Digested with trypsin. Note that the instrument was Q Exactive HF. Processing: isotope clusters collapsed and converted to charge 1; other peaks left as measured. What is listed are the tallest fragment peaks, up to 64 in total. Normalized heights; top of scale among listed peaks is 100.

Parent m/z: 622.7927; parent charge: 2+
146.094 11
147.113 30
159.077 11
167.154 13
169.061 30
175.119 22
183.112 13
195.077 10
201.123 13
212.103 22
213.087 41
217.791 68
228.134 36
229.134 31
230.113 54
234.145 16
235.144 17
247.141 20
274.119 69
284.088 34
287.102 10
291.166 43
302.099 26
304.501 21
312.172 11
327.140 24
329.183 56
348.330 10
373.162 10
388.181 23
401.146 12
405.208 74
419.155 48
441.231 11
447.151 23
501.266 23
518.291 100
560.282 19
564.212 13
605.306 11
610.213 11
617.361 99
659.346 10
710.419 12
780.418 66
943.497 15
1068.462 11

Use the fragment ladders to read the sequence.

Converting the precursor at m/z 622.7927 (2+) to neutral mass gives 1243.571 Da.

Here is the y series, read from the C-terminus and starting from water plus a proton (19.018):
y1 147.113: +128.095 = K
y2 234.145: +87.032 = S
y3 291.166: +57.021 = G
y4 405.208: +114.042 = N
y5 518.291: +113.083 = L/I
y6 617.361: +99.070 = V
y7 780.418: +163.057 = Y
y8 943.497: +163.079 = Y
Remainder from the last y ion to MH+: 301.08 = residues not identified by this step

These steps get as far as [301.08]YYVLNGSK, leaving the gaps open. Any L could be I.

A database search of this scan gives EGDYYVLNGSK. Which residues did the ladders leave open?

EGD accounts for the 301.08 gap (calc. 301.091).
Its calculated mass is 1243.572 Da, and the precursor gives 1243.571.

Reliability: 0.99
Fragment ions:
y1 +K: 147.113
y2 +S: 234.145
y3 +G: 291.166
y4 +N: 405.208
y5 +L: 518.291
y6 +V: 617.361
y7 +Y: 780.418
y8 +Y: 943.497
b3 +EGD: 302.099
y4-NH3: 388.181
y5-NH3: 501.266
b2-H2O: 169.061
b3-H2O: 284.088
b4-H2O: 447.151
b5-H2O: 610.213
a2: 159.077
int(LN): 228.134